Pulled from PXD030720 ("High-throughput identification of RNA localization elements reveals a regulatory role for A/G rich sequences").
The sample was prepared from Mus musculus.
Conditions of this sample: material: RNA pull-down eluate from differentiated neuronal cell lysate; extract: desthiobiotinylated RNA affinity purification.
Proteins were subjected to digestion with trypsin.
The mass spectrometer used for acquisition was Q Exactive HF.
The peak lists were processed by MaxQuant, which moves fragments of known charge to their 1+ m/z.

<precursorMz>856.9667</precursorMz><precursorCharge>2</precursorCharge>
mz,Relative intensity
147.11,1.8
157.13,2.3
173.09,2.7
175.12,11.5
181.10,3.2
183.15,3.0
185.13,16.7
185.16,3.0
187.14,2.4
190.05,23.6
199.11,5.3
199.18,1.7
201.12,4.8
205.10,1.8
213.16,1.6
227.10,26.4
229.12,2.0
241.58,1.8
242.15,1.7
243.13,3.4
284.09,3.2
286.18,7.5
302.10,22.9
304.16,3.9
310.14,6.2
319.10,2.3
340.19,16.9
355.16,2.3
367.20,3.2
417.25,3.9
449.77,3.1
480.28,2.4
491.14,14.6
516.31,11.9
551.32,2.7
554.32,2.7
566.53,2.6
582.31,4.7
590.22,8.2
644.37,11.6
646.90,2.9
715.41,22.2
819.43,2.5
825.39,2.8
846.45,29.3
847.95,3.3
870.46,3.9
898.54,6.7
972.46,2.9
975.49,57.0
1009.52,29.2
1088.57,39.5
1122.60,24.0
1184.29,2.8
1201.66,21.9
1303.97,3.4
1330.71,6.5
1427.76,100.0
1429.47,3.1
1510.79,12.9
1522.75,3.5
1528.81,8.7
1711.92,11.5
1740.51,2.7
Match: LATPELLEMAQVLER [very strong, 99%]
Modified residues: none | Calculated mass: 1711.9179 Da | Error: +0.6 ppm | Share of listed intensity explained: 66% | Source protein: eEF1A lysine and N-terminal methyltransferase (Mettl13, Q91YR5) | Residues: 659-673 | Species: Mus musculus | Precursor neutral mass: 1711.919 Da
Ion assignments:
a2+	157.13
int. AT	173.09
y1+	175.12
int. TP-H2O	181.10
b2+	185.13
int. VL-CO	185.16
int. TP	199.11
int. VL	213.16
int. PE	227.10
int. EL	243.13
b3+	286.18
y2+	304.16
int. PEL	340.19
y3+	417.25
y4+	516.31
int. PELLE	582.31
y5+	644.37
y6+	715.41
y7+	846.45
y8+	975.49
y9+	1088.57
y10+	1201.66
y11+	1330.71
y12+	1427.76
y13-H2O+	1510.79
y13+	1528.81